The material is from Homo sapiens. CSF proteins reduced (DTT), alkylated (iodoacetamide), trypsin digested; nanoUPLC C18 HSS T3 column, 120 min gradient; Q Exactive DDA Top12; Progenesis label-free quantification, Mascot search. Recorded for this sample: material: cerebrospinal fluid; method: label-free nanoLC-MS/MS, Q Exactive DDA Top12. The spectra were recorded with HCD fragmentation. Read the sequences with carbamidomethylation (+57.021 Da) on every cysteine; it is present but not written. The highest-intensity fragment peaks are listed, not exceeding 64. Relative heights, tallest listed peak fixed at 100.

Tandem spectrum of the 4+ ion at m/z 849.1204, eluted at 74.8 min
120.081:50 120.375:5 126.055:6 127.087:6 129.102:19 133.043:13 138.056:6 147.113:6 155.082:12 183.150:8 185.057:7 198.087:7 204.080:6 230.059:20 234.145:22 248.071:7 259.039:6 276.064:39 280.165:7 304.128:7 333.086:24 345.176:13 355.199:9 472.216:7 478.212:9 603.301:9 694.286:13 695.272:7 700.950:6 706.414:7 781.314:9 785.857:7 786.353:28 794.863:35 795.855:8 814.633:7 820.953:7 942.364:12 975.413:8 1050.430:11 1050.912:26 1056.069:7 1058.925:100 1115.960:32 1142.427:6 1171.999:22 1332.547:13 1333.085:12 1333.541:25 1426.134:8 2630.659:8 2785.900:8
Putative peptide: CDGPLSVSSFILPHRPDNEESCNSSEDESK picked at isotope +1 - low; CDGPLSVSSFILPHRPDN(+0.98)EESCNSSEDESK - very low
The 1 Da shift has two readings: isotope or deamidation.
Observed mass: 3392.452 Da (M+1 peak)
Marked peaks, taking the likeliest candidate:
mz,ion
120.081,imm(F)
127.087,internal-GP-CO
129.102,y1-H2O+
133.043,a1+
147.113,y1+
155.082,internal-GP
234.145,y2+
248.071,a2+
276.064,b2+
304.128,y5++
333.086,b3+
345.176,y3-H2O+
355.199,internal-GPLS
478.212,y4+
603.301,internal-PHRPD
694.286,y6+
781.314,y7+
1050.430,y18-NH3++
1058.925,y18++
1142.427,y10+
1171.999,y20++